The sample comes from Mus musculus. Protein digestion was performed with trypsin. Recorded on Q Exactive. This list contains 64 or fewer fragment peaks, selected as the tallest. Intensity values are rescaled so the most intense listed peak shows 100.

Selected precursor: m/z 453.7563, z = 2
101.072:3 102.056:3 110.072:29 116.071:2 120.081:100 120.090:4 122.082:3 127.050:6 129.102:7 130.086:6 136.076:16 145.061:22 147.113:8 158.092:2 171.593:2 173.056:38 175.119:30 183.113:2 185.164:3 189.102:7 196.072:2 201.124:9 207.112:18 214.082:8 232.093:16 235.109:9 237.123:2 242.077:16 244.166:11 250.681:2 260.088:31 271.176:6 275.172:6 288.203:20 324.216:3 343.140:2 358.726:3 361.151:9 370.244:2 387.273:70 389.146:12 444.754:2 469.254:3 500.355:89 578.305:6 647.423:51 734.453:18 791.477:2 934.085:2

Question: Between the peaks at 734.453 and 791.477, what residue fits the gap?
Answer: Gap: 57.024 | Match: glycine (G) | Residue mass: 57.021

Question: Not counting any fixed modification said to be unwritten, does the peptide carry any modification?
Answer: Modifications to report: none.

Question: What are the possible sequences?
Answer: DGSFIVLR
Estimated probability: 99%
Competing matches: nothing close

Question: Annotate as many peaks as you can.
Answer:
120.081 → immonium F
145.061 → a2+
158.092 → y1-NH3+
173.056 → b2+
175.119 → y1+
207.112 → int. SF-CO
232.093 → a3+
235.109 → int. SF
242.077 → b3-H2O+
250.681 → y4++
260.088 → b3+
271.176 → y2-NH3+
288.203 → y2+
324.216 → y5++
358.726 → y6-H2O++
370.244 → y3-NH3+
387.273 → y3+
389.146 → b4-H2O+
444.754 → p-H2O++
500.355 → y4+
647.423 → y5+
734.453 → y6+
791.477 → y7+

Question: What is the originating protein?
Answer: Echinoderm microtubule-associated protein-like 6 (Eml6, Q5SQM0), residues 387 to 394.

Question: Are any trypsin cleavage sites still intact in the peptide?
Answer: No missed cleavages.